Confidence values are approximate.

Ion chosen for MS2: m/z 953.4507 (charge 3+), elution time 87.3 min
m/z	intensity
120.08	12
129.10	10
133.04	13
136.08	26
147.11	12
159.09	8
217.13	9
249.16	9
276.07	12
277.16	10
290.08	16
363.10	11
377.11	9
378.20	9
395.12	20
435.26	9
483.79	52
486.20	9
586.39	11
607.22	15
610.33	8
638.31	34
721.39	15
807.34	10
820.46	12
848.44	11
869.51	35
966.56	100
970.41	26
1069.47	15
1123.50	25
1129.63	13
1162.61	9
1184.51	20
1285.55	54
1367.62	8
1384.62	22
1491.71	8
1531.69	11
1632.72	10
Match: WSNHLPIC[Carbamidomethyl]DPFSC[Carbamidomethyl]DYPPADGGLIVK
Reliability: 90%
Modifications: carbamidomethylation on C8 and carbamidomethylation on C13 | Chemical formula: C129H188N32O38S2 | Precursor mass error: +3.5 ppm | Matched intensity: 60% | Backbone bonds with an ion: 9 of 24 | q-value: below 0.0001 | Source protein: Sushi domain-containing protein (A0A8C4NNZ1) | Neutral mass: 2857.330 Da | Order not shown by the fragments: W1-L5, P6-I7, C8-D9, P10-F11, S12-D14, P17-D19, G20-V24
Assignments:
ion	m/z
y1+	147.11
y6+	586.39
y9+	869.51
y9++	435.26
y10+	966.56
y10++	483.79
y11+	1129.63
y14+	1491.71
b5+	638.31
b7+	848.44
b9+	1123.50
b11+	1367.62
y1-H2O+	129.10
int. C[Carbamidomethyl]D	276.07
int. SC[Carbamidomethyl]D	363.10
int. PIC[Carbamidomethyl]D	486.20
int. PFSC[Carbamidomethyl]D	607.22
Imm-F	120.08
Imm-C(cam)	133.04
Imm-Y	136.08
Imm-W	159.09

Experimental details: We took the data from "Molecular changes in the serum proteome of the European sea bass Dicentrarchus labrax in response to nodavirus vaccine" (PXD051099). The sample analysed here came from Dicentrarchus labrax. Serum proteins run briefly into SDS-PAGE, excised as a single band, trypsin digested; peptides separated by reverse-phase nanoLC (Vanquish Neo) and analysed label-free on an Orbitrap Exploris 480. Proteins were subjected to digestion with trypsin. Spectrometer: Orbitrap Exploris 480.